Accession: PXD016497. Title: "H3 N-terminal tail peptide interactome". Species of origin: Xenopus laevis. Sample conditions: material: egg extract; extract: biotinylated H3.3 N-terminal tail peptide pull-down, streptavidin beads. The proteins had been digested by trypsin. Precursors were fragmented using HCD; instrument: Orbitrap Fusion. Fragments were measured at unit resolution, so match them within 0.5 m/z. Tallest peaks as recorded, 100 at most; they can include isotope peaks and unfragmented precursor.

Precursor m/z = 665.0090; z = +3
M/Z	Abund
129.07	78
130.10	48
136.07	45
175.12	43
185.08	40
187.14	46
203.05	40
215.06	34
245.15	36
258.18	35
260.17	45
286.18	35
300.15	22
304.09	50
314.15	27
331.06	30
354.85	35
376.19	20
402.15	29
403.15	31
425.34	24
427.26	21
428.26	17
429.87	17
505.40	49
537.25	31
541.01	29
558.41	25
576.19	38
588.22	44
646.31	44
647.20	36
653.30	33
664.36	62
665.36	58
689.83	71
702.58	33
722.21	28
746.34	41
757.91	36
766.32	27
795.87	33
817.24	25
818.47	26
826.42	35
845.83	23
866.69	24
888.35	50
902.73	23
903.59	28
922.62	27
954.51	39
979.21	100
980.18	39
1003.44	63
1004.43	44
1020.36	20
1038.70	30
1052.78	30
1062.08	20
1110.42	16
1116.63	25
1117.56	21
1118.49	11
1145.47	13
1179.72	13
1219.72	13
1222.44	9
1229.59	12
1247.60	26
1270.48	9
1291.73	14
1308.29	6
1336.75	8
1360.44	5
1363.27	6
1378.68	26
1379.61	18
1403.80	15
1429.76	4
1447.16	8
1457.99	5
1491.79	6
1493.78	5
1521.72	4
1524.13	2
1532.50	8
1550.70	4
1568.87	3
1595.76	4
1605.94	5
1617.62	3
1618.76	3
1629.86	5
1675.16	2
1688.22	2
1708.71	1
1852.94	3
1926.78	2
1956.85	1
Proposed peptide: TSDVVIMMLDATKGEVQR
P(correct): 99%
Mods: none
Calculated mass: 1992.0020 Da
Error: +1.6 ppm
Matched intensity: 27%
Protein: Developmentally-regulated GTP-binding protein 2 (drg2.S, Q76FS4)
Organism: Xenopus laevis
Observed mass: 1992.005 Da
Annotated peaks:
- y1+, 175.12
- b3+, 304.09
- y3+, 402.15
- b4+, 403.15
- y5+, 588.22
- y12++, 689.83
- b7+ or y13++, 746.34
- y14++, 795.87
- b16++ or y15++, 845.83
- y8+, 888.35
- y16++, 902.73
- y9+, 1003.44
- y9+ isotope, 1004.43
- y10+, 1116.63
- y10+ isotope, 1117.56
- y11-H2O+, 1229.59
- y11+, 1247.60
- y12+, 1378.68
- y12+ isotope, 1379.61
- y13+, 1491.79